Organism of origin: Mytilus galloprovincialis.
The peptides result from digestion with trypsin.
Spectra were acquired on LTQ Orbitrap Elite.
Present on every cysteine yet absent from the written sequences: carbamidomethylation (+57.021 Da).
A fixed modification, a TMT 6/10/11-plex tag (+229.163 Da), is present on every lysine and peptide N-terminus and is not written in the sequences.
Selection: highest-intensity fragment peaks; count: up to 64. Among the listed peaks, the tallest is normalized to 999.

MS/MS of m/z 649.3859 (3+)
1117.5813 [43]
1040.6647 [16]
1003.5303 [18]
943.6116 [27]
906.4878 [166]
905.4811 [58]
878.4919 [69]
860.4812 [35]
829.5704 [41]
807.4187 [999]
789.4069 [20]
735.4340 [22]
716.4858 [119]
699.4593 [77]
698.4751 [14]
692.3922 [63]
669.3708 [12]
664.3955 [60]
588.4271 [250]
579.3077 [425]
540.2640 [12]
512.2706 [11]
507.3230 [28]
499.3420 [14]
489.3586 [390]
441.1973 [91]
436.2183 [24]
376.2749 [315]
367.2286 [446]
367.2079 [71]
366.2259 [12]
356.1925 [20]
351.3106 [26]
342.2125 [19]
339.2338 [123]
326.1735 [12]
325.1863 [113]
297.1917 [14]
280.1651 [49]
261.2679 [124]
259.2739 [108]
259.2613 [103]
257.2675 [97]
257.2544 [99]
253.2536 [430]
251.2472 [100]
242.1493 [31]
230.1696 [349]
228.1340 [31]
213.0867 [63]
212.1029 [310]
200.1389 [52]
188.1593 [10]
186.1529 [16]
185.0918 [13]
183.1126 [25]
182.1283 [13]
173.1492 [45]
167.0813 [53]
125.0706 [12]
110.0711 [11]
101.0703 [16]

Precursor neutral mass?
Neutral mass: 1945.136 Da; formula: (m/z − 1.00728) × 3.

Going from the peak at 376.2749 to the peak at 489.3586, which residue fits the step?
The peaks are 113.0837 apart, matching leucine or isoleucine (L/I) with residue mass 113.0841.

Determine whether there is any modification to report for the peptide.
Nope.

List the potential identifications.
HPDIDVPNLQVIK, firm

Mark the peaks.
376.2749 y1; 489.3586 y2; 588.4271 y3; 716.4858 y4; 829.5704 y5; 943.6116 y6; 1040.6647 y7; 367.2286 b1; 579.3077 b3; 692.3922 b4; 807.4187 b5; 906.4878 b6; 1003.5303 b7; 1117.5813 b8; 698.4751 y4-H2O; 699.4593 y4-NH3; 789.4069 b5-H2O; 339.2338 a1; 664.3955 a4; 878.4919 a6; 185.0918 internal PD-CO; 200.1389 internal NL-CO; 212.1029 internal PN; 213.0867 internal PD; 228.1340 internal NL; 242.1493 internal LQ; 325.1863 internal PNL; 356.1925 internal NLQ; 441.1973 internal PDID; 540.2640 internal PDIDV; 101.0703 imm Q; 110.0711 imm H; 230.1696 intact tag

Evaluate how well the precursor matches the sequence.
Calc. m/z 649.3874, error -2.2 ppm.

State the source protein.
Small subunit ribosomal protein S10e (MGAL_10B009147, A0A8B6F519), residues 53 to 65; it is shared, with other genes numbering 1.